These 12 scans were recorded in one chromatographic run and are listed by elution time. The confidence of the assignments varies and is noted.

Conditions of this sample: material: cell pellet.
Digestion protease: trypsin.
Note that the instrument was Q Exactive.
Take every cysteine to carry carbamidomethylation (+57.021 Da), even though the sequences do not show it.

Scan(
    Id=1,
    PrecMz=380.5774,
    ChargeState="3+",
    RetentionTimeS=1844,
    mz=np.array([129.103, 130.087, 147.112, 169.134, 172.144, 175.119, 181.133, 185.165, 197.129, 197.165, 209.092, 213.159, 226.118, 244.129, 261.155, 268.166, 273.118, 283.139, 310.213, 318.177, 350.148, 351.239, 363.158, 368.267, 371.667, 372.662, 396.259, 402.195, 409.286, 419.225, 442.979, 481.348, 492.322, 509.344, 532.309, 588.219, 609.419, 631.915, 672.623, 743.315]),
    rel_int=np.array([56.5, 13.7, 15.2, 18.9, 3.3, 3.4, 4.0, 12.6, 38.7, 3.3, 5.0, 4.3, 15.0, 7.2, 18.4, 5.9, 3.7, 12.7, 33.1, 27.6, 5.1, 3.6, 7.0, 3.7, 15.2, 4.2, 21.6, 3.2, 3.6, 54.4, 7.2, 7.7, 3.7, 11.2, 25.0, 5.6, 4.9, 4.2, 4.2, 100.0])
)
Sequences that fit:
  KAPVIVITGNK (prob. 0.99)
Backbone bonds with an ion: 7 of 10; Order not shown by the fragments: K1-V4
Assigned peaks: y1-H2O 129.103; y1-NH3 130.087; y1 147.112; a2 172.144; y2-NH3 244.129; y2 261.155; int(APV) 268.166; int(TGN) 273.118; int(PVI) 310.213; y3 318.177; a4 368.267; b4 396.259; y4-NH3 402.195; y4 419.225; a5 481.348; b5-NH3 492.322; b5 509.344; y5 532.309

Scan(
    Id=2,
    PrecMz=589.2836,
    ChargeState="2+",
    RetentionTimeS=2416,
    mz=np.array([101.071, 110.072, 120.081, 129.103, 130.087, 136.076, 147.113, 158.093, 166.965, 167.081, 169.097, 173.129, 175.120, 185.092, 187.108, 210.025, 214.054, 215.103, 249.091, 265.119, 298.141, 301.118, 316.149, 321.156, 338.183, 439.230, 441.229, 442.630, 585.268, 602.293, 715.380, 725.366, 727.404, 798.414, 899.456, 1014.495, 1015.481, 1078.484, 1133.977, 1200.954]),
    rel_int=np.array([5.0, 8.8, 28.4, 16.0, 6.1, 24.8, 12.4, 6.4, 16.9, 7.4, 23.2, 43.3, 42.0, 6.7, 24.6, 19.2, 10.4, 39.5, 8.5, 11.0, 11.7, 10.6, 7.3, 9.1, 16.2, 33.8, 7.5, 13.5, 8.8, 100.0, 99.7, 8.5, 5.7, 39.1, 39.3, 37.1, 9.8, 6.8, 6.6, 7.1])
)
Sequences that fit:
  VDTM[Oxidation]LYTYR (prob. 0.99)
Backbone bonds with an ion: 8 of 8; Order not shown by the fragments: none
Assigned peaks: imm(Y) 136.076; y1-NH3 158.093; y1 175.120; a2 187.108; b2 215.103; int(TM[Oxidation]) 249.091; int(YT) 265.119; b3-H2O 298.141; b3 316.149; y2-NH3 321.156; y2 338.183; y3 439.230; y4-NH3 585.268; y4 602.293; y5 715.380; y6-CH4SO 798.414; y7-CH4SO 899.456; y8-CH4SO 1014.495; y8 1078.484

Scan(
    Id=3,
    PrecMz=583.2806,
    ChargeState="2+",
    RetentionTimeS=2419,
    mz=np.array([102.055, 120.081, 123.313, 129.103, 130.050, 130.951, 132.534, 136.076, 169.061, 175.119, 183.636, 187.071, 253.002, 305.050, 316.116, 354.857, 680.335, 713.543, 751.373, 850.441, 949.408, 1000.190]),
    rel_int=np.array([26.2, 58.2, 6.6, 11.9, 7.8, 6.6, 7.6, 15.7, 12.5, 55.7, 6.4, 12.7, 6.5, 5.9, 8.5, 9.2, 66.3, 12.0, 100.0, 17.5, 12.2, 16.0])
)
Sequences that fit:
  EGEVAGSVFDR (prob. 0.99)
Backbone bonds with an ion: 5 of 10; Order not shown by the fragments: E1-G2, G6-D10
Assigned peaks: a1 102.055; imm(F) 120.081; b2-H2O 169.061; y1 175.119; b2 187.071; b3 316.116; y6 680.335; y7 751.373; y8 850.441

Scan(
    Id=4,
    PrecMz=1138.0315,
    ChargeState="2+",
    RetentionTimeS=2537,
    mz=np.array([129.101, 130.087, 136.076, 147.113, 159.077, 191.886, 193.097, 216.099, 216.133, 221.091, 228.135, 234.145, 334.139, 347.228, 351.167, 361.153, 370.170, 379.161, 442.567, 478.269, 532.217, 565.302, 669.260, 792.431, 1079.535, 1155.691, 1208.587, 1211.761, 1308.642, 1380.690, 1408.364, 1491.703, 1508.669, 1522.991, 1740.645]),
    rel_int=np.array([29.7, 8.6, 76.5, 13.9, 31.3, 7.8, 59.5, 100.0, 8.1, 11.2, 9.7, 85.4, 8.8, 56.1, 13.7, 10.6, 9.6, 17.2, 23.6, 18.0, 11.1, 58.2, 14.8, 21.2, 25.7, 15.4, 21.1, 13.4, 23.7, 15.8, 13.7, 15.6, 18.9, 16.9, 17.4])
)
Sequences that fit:
  SAGYNTSSQATGASAENISMISK (prob. 0.99)
Backbone bonds with an ion: 11 of 22; Order not shown by the fragments: S1-A2, N5-A10, T11-A13, S14-E16, N17-I18
Assigned peaks: y1-H2O 129.101; y1-NH3 130.087; imm(Y) 136.076; y1 147.113; b2 159.077; int(GY-CO) 193.097; b3 216.099; y2-H2O 216.133; int(GY) 221.091; int(NI) 228.135; y2 234.145; y3 347.228; a4 351.167; b4-H2O 361.153; b4 379.161; y4 478.269; y5 565.302; y7 792.431; y10 1079.535; y13 1308.642

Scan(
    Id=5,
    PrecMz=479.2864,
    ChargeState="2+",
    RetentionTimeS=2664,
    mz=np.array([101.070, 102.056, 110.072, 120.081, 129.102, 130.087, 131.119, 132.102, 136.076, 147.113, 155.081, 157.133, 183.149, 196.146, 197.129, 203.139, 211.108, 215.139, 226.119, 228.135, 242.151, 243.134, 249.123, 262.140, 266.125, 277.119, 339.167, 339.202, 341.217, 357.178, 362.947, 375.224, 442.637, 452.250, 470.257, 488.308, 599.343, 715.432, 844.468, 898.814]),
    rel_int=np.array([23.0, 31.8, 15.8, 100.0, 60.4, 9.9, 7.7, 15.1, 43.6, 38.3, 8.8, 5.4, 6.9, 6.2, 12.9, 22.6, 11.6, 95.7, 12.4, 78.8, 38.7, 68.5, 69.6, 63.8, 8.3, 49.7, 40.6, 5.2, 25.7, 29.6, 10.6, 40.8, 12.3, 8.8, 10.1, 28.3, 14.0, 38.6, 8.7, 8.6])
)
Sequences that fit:
  LEVQLIDK (prob. 0.99)
Backbone bonds with an ion: 6 of 7; Order not shown by the fragments: V3-Q4
Assigned peaks: imm(Q) 101.070; imm(E) 102.056; y1-H2O 129.102; y1-NH3 130.087; y1 147.113; a2 215.139; b2 243.134; y2 262.140; int(EVQ-H2O) 339.167; int(VQL) 341.217; int(EVQ) 357.178; y3 375.224; b4-H2O 452.250; b4 470.257; y4 488.308; y5-NH3 599.343; y6 715.432; y7 844.468

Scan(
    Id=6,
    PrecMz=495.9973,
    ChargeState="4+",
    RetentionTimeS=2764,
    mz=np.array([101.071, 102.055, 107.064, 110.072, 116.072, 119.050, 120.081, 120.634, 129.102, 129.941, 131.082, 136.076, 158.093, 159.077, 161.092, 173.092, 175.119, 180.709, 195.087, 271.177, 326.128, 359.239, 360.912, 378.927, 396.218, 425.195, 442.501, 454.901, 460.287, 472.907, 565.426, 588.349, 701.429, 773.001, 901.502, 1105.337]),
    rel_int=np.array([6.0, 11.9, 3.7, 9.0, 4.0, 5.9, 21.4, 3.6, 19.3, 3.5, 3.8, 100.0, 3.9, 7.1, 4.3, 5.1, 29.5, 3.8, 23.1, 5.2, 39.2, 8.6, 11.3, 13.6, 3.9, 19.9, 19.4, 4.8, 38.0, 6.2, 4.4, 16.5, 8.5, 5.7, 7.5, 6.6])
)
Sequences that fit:
  GHMVYYGANSAELQTAIR (prob. 0.99)
Backbone bonds with an ion: 9 of 17; Order not shown by the fragments: G1-H2, Y5-S10, A11-E12, A16-I17
Assigned peaks: imm(Q) 101.071; imm(E) 102.055; imm(H) 110.072; int(SA-CO) 131.082; imm(Y) 136.076; y1-NH3 158.093; int(SA) 159.077; int(TA) 173.092; y1 175.119; b2 195.087; y2-NH3 271.177; b3 326.128; y3 359.239; b4 425.195; y4 460.287; y5 588.349; y6 701.429; y8 901.502

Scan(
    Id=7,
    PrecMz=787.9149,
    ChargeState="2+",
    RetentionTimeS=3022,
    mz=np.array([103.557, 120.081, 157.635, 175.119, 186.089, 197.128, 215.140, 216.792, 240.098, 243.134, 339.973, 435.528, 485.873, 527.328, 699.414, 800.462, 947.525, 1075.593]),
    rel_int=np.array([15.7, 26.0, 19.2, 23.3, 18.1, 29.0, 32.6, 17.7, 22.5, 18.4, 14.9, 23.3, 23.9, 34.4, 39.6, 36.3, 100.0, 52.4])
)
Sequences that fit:
  ELEQGAFTTAPLAAR (prob. 0.99)
Backbone bonds with an ion: 7 of 14; Order not shown by the fragments: E1-L2, E3-Q4, G5-A6, T9-A10, P11-A14
Assigned peaks: imm(F) 120.081; y1 175.119; int(QG) 186.089; a2 215.140; b2 243.134; y5 527.328; y7 699.414; y8 800.462; y9 947.525; y11 1075.593

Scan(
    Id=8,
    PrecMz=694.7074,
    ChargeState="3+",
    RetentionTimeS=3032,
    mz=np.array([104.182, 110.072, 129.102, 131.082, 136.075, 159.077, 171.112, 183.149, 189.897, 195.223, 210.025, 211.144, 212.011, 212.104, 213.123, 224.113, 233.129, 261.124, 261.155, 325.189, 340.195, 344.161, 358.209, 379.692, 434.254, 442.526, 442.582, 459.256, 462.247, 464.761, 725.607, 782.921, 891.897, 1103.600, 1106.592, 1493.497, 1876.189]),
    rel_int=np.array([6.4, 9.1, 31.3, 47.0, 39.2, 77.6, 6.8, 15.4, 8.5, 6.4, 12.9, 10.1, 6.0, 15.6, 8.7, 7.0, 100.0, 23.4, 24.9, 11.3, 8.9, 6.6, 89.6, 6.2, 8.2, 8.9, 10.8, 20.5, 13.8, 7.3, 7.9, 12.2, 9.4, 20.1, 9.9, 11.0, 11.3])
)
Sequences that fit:
  SAVPYPLNHPTYLAVTPNK (prob. 0.90)
Backbone bonds with an ion: 6 of 18; Order not shown by the fragments: S1-A2, V3-Y5, P6-H9, P10-V15, N18-K19
Assigned peaks: imm(H) 110.072; y1-H2O 129.102; y2++ 131.082; imm(Y) 136.075; b2 159.077; int(AV) 171.112; int(PL-CO) 183.149; int(PL) 211.144; int(PN) 212.104; int(PY-CO) 233.129; int(PY) 261.124; y2 261.155; int(PLN) 325.189; y3-H2O 340.195; y3 358.209; y4 459.256; int(PLNH) 462.247; y14++ 782.921; y10 1103.600

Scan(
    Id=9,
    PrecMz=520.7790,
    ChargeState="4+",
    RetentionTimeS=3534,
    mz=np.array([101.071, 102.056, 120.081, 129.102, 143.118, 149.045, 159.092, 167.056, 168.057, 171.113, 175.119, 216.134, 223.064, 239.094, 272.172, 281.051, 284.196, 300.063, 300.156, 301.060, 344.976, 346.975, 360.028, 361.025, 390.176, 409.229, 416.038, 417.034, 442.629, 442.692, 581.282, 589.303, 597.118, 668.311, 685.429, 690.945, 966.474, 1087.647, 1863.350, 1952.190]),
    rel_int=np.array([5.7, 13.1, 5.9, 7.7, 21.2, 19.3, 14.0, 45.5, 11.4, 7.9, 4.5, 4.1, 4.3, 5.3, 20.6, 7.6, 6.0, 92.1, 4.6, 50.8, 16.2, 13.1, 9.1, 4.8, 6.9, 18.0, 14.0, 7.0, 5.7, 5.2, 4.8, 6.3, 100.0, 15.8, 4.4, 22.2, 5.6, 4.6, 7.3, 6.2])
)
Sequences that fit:
  SKEMIIEGILGIQSGDHPR (prob. 0.90)
Backbone bonds with an ion: 8 of 18; Order not shown by the fragments: S1-K2, E3-I5, I6-L10, G11-Q13, G15-D16
Assigned peaks: imm(Q) 101.071; imm(E) 102.056; y1 175.119; b2 216.134; y2 272.172; y7-NH3++ 390.176; y3 409.229; y5 581.282; b5 589.303; y6 668.311; y9 966.474

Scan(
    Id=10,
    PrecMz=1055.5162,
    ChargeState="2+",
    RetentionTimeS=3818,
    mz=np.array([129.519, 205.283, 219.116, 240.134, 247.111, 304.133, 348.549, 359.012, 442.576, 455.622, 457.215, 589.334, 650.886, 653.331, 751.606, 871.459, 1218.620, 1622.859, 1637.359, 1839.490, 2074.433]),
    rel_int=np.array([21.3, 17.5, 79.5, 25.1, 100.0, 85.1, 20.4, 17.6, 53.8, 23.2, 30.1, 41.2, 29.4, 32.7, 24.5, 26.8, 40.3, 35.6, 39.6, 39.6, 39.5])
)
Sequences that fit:
  M[Oxidation]VGIYGGISDTLYAPVYM[Oxidation]K (prob. 0.60)
Assigned peaks: a2 219.116; b3-CH4SO 240.134; b2 247.111; b3 304.133; y3 457.215; y5-CH4SO 589.334; y5 653.331

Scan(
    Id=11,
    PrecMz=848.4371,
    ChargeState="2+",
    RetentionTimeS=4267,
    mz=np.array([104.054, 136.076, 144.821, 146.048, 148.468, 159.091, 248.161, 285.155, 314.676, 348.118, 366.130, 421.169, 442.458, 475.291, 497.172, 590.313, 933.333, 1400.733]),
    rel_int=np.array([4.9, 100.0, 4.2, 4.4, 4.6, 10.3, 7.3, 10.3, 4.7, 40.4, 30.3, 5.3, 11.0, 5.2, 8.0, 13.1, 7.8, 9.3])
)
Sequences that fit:
  DSYMIGNLIVDQVTK (prob. 0.90)
Backbone bonds with an ion: 5 of 14; Order not shown by the fragments: D1-Y3, I5-V10, Q12-V13, T14-K15
Assigned peaks: imm(M) 104.054; imm(Y) 136.076; y2 248.161; int(IGN) 285.155; b3-H2O 348.118; b3 366.130; y4 475.291; b4 497.172; y5 590.313

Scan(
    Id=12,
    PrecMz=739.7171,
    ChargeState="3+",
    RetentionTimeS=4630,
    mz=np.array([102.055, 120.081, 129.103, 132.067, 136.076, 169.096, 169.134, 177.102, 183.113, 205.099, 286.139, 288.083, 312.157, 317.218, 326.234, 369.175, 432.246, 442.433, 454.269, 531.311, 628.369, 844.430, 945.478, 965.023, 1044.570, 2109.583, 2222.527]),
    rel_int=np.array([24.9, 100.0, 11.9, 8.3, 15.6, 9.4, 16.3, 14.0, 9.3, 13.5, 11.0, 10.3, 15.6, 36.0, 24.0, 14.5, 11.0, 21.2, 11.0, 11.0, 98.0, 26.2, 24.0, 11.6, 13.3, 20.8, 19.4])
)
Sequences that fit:
  VDDGLLNLGFEVTSEPVDGLK (prob. 0.90)
Backbone bonds with an ion: 7 of 20; Order not shown by the fragments: V1-E11, S14-E15, G19-K21
Assigned peaks: imm(E) 102.055; imm(F) 120.081; y1-H2O 129.103; int(GF-CO) 177.102; int(GF) 205.099; int(DGL) 286.139; int(DDG) 288.083; int(PVD) 312.157; y3 317.218; int(PVDG) 369.175; y4 432.246; y5 531.311; y6 628.369; y8 844.430; y9 945.478; y10 1044.570